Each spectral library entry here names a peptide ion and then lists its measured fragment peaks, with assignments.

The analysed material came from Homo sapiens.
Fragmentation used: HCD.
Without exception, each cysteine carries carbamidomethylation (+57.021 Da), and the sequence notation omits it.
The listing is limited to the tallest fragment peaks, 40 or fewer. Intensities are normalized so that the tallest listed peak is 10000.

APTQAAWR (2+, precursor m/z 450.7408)
732.381: 10000 = y6, 415.221: 7476 = y7 2+, 503.274: 6694 = y4, 631.333: 6411 = y5, 141.103: 3208 = a2,
169.098: 2377 = b2, 432.237: 2373 = y3, 199.108: 1321 = PT internal, 327.654: 1295, 829.434: 1256 = y7,
175.120: 1209 = y1, 614.308: 1151 = y5-NH3, 742.365: 1082, 171.113: 1014 = PT-CO internal, 357.689: 1014 = y6-H2O 2+,
361.199: 948 = y2, 406.710: 841 = y7-NH3 2+, 307.165: 690, 398.205: 686 = b4, 230.114: 647 = TQ internal,
270.145: 630 = b3, 309.157: 629 = PTQ-H2O internal, 327.169: 558 = PTQ internal, 212.104: 550 = TQ-H2O internal, 714.371: 523 = y6-H2O,
406.216: 480 = y7-H2O 2+, 715.360: 478 = y6-NH3, 344.172: 402 = y2-NH3, 613.323: 383, 442.234: 359,
366.694: 353 = y6 2+, 469.241: 324 = b5, 119.082: 319, 316.170: 317 = y5 2+, 195.077: 293,
688.358: 292, 283.141: 278, 287.172: 267, 252.135: 249, 159.092: 245 = imm. W
Posterior probability: 99%